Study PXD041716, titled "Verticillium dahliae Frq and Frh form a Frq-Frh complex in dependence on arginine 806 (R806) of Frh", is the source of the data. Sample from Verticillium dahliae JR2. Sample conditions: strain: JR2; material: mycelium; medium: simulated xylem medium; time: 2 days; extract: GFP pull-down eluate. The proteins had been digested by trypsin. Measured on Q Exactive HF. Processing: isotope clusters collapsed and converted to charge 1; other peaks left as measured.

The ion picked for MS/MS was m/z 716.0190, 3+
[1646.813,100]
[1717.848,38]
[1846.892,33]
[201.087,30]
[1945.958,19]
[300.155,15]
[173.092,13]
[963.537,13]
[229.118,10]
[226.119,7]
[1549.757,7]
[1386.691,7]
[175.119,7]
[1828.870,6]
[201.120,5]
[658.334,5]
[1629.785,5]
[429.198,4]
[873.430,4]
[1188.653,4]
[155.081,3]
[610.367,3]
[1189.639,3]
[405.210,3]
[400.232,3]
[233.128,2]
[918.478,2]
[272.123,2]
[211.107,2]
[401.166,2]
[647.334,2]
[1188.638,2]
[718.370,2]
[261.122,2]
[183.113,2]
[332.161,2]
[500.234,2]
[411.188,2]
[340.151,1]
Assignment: AEVEAPYAGTQRPELETER
How sure: 99%
Other candidates: -
Mods: none | Monoisotopic mass: 2145.0338 Da | Explained intensity: 85% | Cleavages seen: 11 of 18 | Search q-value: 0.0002 | Protein match: Pre-mRNA-processing factor 39 (BJF96_g7441, A0A2J8DKK3) | Observed mass: 2145.035 Da
Peak assignments:
175.12 y1
405.21 y3
647.33 y5
873.43 y7
658.33 y11++
1386.69 y12
1549.76 y13
1646.81 y14
1717.85 y15
1846.89 y16
1945.96 y17
201.09 b2
300.16 b3
429.20 b4
500.23 b5
1629.79 y14-NH3
1828.87 y16-H2O
411.19 b4-H2O
173.09 a2
211.11 internal EV-H2O
229.12 internal EV
233.13 internal PY-CO
261.12 internal PY
332.16 internal APY